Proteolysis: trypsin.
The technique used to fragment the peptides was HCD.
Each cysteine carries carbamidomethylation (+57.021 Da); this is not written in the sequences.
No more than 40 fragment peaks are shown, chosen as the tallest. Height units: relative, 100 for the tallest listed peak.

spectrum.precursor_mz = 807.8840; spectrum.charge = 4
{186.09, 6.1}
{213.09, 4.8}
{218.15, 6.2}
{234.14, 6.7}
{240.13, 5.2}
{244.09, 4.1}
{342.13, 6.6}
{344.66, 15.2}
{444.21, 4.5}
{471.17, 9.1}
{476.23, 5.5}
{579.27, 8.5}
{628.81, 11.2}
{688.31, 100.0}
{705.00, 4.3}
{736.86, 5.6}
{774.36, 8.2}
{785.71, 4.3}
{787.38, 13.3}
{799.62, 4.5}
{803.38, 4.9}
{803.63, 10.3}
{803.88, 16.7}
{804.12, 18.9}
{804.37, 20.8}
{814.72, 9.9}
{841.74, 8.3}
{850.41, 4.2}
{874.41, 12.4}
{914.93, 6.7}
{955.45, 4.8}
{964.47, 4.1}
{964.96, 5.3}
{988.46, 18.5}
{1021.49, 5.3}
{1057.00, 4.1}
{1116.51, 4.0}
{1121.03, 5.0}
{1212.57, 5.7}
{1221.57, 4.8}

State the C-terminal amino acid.
Lysine, symbol K.

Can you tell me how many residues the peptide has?
It contains 29 residues.

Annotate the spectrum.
{"186.09": "int. GQ", "213.09": "int. PD", "218.15": "y2", "240.13": "b2-NH3", "244.09": "int. DQ", "342.13": "int. PDE", "344.66": "y6²⁺", "444.21": "int. QVTD", "471.17": "int. PDEE", "476.23": "y4", "579.27": "b10²⁺", "628.81": "b11²⁺", "688.31": "y6", "787.38": "y7", "803.38": "precursor-H2O⁴⁺", "803.63": "precursor-NH3⁴⁺", "803.88": "precursor-NH3⁴⁺ M+1", "804.12": "precursor-NH3⁴⁺ M+2", "804.37": "precursor-NH3⁴⁺ M+3", "850.41": "b15²⁺", "874.41": "y8", "914.93": "b16²⁺", "964.47": "b17²⁺", "964.96": "b17²⁺ M+1", "988.46": "y9", "1021.49": "b18²⁺", "1057.00": "b19²⁺", "1116.51": "y10", "1121.03": "b20²⁺", "1212.57": "b22-H2O²⁺", "1221.57": "b22²⁺"}

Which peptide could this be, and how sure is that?
QKQEEESLGQVTDQVEVNAQNSVPDEEAK
ID confidence: confident, 99%

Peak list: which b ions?
b10, b11, b15, b16, b17, b18, b19, b20 and b22.